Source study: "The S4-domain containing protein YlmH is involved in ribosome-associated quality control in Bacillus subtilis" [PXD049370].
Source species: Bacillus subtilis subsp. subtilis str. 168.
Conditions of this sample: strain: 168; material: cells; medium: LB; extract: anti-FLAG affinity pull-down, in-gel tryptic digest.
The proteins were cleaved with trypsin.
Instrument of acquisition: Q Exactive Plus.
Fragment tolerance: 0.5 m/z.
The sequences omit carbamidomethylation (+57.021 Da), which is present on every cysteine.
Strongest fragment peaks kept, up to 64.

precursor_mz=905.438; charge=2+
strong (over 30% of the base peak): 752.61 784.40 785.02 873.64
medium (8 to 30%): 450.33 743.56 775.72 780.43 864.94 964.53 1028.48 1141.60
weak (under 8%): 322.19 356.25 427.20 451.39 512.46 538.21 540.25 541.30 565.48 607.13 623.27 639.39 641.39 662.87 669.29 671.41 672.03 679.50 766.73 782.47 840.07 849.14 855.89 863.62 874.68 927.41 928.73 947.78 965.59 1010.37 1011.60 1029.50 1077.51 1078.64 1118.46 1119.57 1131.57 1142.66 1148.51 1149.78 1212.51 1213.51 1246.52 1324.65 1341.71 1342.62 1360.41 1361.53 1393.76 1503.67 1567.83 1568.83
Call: IEPEEALTM[Oxidation]TNDKFR, 0.99
Modified residues: oxidation on M9; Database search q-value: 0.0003; Protein's organism: Bacillus subtilis
Ion assignments: 450.33 -> y3, 565.48 -> y4, 679.50 -> y5, 780.43 -> y6, 927.41 -> y7, 1028.48 -> y8, 1141.60 -> y9, 1212.51 -> y10, 1341.71 -> y11, 671.41 -> y11²⁺, 1567.83 -> y13, 784.40 -> y13²⁺, 849.14 -> y14²⁺, 669.29 -> b6, 782.47 -> b7, 1131.57 -> b10, 1324.65 -> y11-NH3, 775.72 -> y13-H2O²⁺, 641.39 -> a6, 1029.50 -> y8 isotope, 1142.66 -> y9 isotope, 1213.51 -> y10 isotope, 1568.83 -> y13 isotope